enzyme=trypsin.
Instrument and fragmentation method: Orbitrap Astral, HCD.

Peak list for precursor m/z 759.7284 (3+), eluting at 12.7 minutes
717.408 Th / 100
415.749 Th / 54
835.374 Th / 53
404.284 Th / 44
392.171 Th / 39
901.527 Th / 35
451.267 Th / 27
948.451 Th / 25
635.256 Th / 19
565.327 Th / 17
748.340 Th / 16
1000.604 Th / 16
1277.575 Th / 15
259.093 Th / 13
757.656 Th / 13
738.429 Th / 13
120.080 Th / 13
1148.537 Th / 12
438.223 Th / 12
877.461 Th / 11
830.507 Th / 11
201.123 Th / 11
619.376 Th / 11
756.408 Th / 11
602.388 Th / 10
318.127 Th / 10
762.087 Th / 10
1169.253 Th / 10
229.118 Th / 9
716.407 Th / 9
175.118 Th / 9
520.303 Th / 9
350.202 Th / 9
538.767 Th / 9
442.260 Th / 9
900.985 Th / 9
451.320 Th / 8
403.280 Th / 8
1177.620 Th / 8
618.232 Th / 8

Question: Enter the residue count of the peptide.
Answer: The peptide is 18 residues long.

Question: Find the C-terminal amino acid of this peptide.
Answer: R (arginine).

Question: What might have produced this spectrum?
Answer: (+304.21)-VPTDLAVEEALSLQDGC(+57.02)R
ID confidence: 99%
Could also be: none close

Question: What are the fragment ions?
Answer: y1+ at 175.118 | y3+ at 392.171 | y5+ at 635.256 | y5++ at 318.127 | y6+ at 748.340 | y7+ at 835.374 | y8+ at 948.451 | y10+ at 1148.537 | y11+ at 1277.575 | b1+ at 404.284 | b3+ at 602.388 | b4+ at 717.408 | b5+ at 830.507 | b6+ at 901.527 | b7+ at 1000.604 | y5-NH3+ at 618.232 | int(LS) at 201.123 | int(DL) at 229.118 | int(EE) at 259.093

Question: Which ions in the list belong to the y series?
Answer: y1, y3, y5, y6, y7, y8, y10 and y11.

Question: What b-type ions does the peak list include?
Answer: b1, b3, b4, b5, b6 and b7.

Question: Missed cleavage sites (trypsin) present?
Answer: None were missed.

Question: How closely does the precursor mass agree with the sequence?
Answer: m/z (calc) = 759.7287; error = -0.4 ppm.